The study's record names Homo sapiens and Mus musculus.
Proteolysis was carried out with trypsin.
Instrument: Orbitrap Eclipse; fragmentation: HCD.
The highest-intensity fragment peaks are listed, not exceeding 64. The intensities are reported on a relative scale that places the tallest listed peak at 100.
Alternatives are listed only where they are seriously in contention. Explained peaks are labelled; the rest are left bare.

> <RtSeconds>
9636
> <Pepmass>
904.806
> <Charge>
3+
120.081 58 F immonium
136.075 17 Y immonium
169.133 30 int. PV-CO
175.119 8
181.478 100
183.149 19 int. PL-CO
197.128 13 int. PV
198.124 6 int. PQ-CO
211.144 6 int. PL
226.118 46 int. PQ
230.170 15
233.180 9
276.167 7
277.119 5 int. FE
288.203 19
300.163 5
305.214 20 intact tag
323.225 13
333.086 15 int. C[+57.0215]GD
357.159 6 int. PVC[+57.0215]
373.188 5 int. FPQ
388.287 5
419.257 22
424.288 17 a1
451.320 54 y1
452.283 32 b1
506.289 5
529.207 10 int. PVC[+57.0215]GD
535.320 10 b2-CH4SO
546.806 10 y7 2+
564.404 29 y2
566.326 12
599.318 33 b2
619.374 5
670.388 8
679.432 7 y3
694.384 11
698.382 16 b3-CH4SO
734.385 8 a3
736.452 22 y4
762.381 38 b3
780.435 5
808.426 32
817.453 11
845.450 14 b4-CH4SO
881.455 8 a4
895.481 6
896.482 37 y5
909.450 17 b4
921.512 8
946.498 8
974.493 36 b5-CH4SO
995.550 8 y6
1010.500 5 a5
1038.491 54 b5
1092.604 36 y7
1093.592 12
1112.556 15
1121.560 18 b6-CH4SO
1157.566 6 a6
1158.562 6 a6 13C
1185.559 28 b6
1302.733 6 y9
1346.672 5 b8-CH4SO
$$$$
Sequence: [+304.2071]-FM[+15.9949]YFEFPQPLPVC[+57.0215]GDIK[+304.2071]
How sure: 99%
Chemical formula: C116[13C]14H192N22[15N]4O32S2 | Theoretical neutral mass: 2711.3988 Da | Explained intensity: 71% | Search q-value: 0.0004 | Measured neutral mass: 2711.396 Da